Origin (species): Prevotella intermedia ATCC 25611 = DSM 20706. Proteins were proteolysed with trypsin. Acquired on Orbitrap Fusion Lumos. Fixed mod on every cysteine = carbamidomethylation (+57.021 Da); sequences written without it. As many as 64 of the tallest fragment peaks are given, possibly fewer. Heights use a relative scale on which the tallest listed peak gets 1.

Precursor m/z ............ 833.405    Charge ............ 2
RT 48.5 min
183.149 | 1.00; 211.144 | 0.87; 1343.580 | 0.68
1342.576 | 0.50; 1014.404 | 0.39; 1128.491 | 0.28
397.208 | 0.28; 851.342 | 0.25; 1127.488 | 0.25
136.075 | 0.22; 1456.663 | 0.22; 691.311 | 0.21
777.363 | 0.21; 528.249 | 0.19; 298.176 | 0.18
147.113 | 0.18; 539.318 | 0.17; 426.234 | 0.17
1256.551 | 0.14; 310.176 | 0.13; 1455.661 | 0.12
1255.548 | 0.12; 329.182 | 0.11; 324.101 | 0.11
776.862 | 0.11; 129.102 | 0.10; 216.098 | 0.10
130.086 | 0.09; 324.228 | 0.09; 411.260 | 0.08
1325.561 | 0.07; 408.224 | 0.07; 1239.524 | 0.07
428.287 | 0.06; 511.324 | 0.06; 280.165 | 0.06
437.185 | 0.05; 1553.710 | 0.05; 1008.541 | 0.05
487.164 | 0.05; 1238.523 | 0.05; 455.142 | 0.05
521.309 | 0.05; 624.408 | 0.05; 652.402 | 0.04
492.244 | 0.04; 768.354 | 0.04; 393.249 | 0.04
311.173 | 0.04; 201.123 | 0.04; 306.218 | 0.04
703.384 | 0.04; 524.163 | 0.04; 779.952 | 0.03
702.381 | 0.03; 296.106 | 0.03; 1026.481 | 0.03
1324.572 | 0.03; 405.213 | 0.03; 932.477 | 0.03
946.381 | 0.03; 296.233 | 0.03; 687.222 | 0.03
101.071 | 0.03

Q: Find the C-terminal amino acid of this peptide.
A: K, that is, lysine.

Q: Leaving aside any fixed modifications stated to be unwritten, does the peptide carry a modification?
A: The answer is no.

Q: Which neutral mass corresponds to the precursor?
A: 1664.795 Da = 2 × (m/z − 1.00728).

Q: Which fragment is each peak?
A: 101.071 = Imm-Q, 129.102 = y1-H2O, 130.086 = y1-NH3, 136.075 = Imm-Y, 147.113 = y1, 183.149 = a2, 201.123 = internal IS, 211.144 = b2, 216.098 = internal SQ, 280.165 = internal PIS-H2O, 296.106 = internal YC-CO, 296.233 = a3, 298.176 = internal PIS, 306.218 = b3-H2O, 310.176 = y2, 311.173 = internal ISQ-H2O, 324.101 = internal YC, 324.228 = b3, 329.182 = internal ISQ, 393.249 = b4-H2O, 397.208 = y3, 405.213 = internal QLY, 411.260 = b4, 426.234 = internal PISQ, 437.185 = internal LYC, 455.142 = internal CYM, 487.164 = internal YCY, 492.244 = internal SQLY, 511.324 = a5, 521.309 = b5-H2O, 528.249 = y4, 539.318 = b5, 624.408 = a6, 652.402 = b6, 691.311 = y5, 702.381 = internal PISQLY, 768.354 = y12-NH3++, 776.862 = y12++, 851.342 = y6, 1014.404 = y7, 1127.488 = y8, 1128.491 = y8 M+1, 1238.523 = y9-NH3, 1239.524 = y9-NH3 M+1, 1255.548 = y9, 1256.551 = y9 M+1, 1324.572 = y10-H2O, 1325.561 = y10-NH3, 1342.576 = y10, 1343.580 = y10 M+1, 1455.661 = y11

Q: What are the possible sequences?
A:
1) LPISQLYCYMSYK, very high

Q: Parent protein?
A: Peptidase S41 (CTM62_12030, A0A2D3LA57), residues 437 to 449 (other genes whose proteins hold it: 5).

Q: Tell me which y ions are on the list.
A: y1, y2, y3, y4, y5, y6, y7, y8, y9, y10, y11 and y12.